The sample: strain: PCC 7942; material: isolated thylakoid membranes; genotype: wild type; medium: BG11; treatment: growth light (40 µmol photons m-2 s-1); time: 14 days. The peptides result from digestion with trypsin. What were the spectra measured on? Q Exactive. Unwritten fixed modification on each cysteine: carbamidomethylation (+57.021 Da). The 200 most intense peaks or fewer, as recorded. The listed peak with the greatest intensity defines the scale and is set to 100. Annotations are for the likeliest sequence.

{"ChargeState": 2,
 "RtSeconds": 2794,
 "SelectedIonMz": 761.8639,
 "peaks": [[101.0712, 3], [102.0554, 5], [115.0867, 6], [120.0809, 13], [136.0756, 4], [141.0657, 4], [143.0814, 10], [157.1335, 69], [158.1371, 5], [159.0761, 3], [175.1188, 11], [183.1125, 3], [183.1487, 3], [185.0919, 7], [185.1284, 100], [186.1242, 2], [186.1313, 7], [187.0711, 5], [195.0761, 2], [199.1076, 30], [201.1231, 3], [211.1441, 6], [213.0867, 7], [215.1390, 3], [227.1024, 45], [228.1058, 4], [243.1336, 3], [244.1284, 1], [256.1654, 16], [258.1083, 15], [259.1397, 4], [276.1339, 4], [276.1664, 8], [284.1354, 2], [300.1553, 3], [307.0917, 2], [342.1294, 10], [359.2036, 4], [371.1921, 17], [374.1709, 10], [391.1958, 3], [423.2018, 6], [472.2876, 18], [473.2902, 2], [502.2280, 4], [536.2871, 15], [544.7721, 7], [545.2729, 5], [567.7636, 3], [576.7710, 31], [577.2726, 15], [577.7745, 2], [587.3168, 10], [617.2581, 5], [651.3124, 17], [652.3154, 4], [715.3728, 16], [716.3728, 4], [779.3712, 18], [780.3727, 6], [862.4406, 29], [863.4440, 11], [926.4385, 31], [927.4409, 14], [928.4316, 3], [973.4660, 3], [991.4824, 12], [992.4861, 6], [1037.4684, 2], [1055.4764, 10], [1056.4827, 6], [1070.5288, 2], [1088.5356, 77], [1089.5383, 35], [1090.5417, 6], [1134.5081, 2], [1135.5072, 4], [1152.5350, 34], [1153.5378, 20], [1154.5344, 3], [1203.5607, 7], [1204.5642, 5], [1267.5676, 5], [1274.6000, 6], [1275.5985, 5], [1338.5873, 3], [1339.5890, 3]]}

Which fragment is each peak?
imm Q = 101.0712 | imm E = 102.0554 | int. AA-CO = 115.0867 | imm F = 120.0809 | int. AA = 143.0814 | a2 = 157.1335 | a2 iso1 = 158.1371 | int. AD-CO = 159.0761 | y1 = 175.1188 | int. DP-CO = 185.0919 | b2 = 185.1284 | b2 iso1 = 186.1313 | int. AD = 187.0711 | int. PE-CO = 199.1076 | int. DP = 213.0867 | int. PE = 227.1024 | int. PE iso1 = 228.1058 | b3 = 256.1654 | int. AAD = 258.1083 | y2-NH3 = 259.1397 | int. FQ = 276.1339 | y2 = 276.1664 | int. DPE = 342.1294 | y3-CH4SO = 359.2036 | b4 = 371.1921 | int. PEF = 374.1709 | y3 = 423.2018 | y4-CH4SO = 472.2876 | y4-CH4SO iso1 = 473.2902 | int. PEFQ = 502.2280 | y4 = 536.2871 | y9-CH4SO^2+ = 544.7721 | y9-CH4SO^2+ iso1 = 545.2729 | y9-H2O^2+ = 567.7636 | y9^2+ = 576.7710 | y9^2+ iso1 = 577.2726 | y9^2+ iso2 = 577.7745 | y5-CH4SO = 587.3168 | int. PEFQD = 617.2581 | y5 = 651.3124 | y5 iso1 = 652.3154 | y6-CH4SO = 715.3728 | y6-CH4SO iso1 = 716.3728 | y6 = 779.3712 | y6 iso1 = 780.3727 | y7-CH4SO = 862.4406 | y7-CH4SO iso1 = 863.4440 | y7 = 926.4385 | y7 iso1 = 927.4409 | y8-CH4SO = 991.4824 | y8-CH4SO iso1 = 992.4861 | y8-H2O = 1037.4684 | y8 = 1055.4764 | y8 iso1 = 1056.4827 | y9-CH4SO = 1088.5356 | y9-CH4SO iso1 = 1089.5383 | y9-CH4SO iso2 = 1090.5417 | y9-NH3 = 1135.5072 | y9 = 1152.5350 | y9 iso1 = 1153.5378 | y9 iso2 = 1154.5344 | y10-CH4SO = 1203.5607 | y10-CH4SO iso1 = 1204.5642 | y10 = 1267.5676 | y11-CH4SO = 1274.6000 | y11-CH4SO iso1 = 1275.5985 | y11 = 1338.5873 | y11 iso1 = 1339.5890

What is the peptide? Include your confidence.
LAADPEFQDLM[+15.9949]TR
Match probability: 0.99

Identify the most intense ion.
At m/z 185.1284: b2, corresponding to the first 2 residues (LA), charge 1+.

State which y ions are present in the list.
y1, y2, y3, y4, y5, y6, y7, y8, y9, y10 and y11.

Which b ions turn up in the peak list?
b2, b3 and b4.

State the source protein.
Co-chaperone DjlA N-terminal domain-containing protein (Synpcc7942_1506, Q31N33), residues 45 to 57.